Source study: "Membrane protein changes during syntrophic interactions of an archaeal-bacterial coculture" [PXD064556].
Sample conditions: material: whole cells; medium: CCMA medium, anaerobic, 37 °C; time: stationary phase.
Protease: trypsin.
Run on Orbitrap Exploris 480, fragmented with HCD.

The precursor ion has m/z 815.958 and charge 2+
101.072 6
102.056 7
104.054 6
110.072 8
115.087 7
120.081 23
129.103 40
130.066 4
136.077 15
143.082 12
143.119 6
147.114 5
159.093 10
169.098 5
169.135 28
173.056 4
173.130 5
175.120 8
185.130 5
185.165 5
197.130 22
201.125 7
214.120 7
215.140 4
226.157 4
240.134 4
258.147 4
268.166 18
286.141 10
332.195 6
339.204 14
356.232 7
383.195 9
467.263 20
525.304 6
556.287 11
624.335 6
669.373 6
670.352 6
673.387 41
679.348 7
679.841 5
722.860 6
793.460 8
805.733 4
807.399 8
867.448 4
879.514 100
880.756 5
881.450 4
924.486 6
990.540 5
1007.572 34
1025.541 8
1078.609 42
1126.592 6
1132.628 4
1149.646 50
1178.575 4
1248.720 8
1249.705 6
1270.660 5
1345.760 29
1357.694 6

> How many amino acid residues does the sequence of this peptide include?
The peptide is 15 residues long.

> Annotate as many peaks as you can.
175.120 y1 +R | 556.287 y4 +SFF | 669.373 y5 +L | 879.514 y7 +PL | 1007.572 y8 +Q | 1078.609 y9 +A | 1149.646 y10 +A | 1248.720 y11 +V | 1345.760 y12 +P | 673.387 y12^2+ | 173.056 b2 +DG | 286.141 b3 +L | 383.195 b4 +P | 624.335 b7 +VAA | 990.540 y8-NH3 | 1132.628 y10-NH3 | 258.147 a3 | 115.087 internal-AA-CO | 143.082 internal-AA | 169.135 internal-PV-CO | 173.130 internal-LS-CO | 197.130 internal-PV | 201.125 internal-LS | 268.166 internal-GLP | 339.204 internal-QPL | 467.263 internal-PVAAQ | 101.072 immonium Q | 120.081 immonium F

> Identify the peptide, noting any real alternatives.
DGLPVAAQPLLSFFR - very strong

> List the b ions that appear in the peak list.
b2, b3, b4 and b7.